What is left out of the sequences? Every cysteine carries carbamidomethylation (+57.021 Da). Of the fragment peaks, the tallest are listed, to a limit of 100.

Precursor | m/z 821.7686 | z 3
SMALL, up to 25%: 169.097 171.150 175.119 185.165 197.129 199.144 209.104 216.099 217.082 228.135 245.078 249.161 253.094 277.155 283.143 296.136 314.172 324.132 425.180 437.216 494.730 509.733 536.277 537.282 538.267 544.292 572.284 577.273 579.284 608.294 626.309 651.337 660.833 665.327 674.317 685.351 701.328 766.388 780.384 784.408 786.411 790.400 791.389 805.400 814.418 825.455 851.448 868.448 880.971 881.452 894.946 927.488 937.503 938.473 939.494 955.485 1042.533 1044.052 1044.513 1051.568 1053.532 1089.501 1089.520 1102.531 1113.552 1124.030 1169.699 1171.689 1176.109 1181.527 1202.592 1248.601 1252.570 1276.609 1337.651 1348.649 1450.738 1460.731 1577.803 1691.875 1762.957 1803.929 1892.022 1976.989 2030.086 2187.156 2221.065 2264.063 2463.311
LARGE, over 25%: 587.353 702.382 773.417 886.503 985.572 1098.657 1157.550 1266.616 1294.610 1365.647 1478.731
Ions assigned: 175.119 (y1) | 587.353 (y5) | 702.382 (y6) | 773.417 (y7) | 886.503 (y8) | 985.572 (y9) | 1098.657 (y10) | 1169.699 (y11) | 825.455 (y15^2) | 1892.022 (y17) | 2187.156 (y20) | 277.155 (b2) | 572.284 (b5) | 701.328 (b6) | 814.418 (b7) | 927.488 (b8) | 1042.533 (b9) | 1157.550 (b10) | 579.284 (b10^2) | 1294.610 (b11) | 1365.647 (b12) | 1478.731 (b13) | 1577.803 (b14) | 685.351 (y6-17) | 937.503 (y17-18^2) | 1276.609 (b11-18) | 674.317 (b12-18^2) | 1460.731 (b13-18) | 249.161 (a2) | 544.292 (a5) | 1266.616 (a11) | 1337.651 (a12) | 1450.738 (a13) | 2463.311 (parent) | 209.104 (internal HA) | 253.094 (internal DH) | 296.136 (internal TGH) | 324.132 (internal GHE) | 425.180 (internal TGHE) | 437.216 (internal GHEI)
Candidate: IYTGHEILDDHAIVIAN[+0.9840]GLIER
Confidence in the match: confident
Calculated monoisotopic mass: 2462.2805 Da | Precursor error: +1.4 ppm | Intensity explained: 78% | Observed mass: 2462.284 Da | Order not shown by the fragments: I1-Y2, T3-H5, G18-E21

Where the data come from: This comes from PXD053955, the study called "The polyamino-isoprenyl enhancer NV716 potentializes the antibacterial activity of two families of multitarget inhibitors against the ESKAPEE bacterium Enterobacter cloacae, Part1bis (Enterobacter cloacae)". The sample under study is from Enterobacter cloacae. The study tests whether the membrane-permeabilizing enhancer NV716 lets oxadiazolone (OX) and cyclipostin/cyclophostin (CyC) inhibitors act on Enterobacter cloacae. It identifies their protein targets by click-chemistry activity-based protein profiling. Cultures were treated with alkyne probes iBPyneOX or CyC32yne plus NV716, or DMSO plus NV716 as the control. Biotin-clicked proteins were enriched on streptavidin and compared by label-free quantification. Enzyme: trypsin. Instrument of acquisition: Q Exactive Plus. Fragment peaks have been charge-reduced to 1+ wherever their charge could be determined.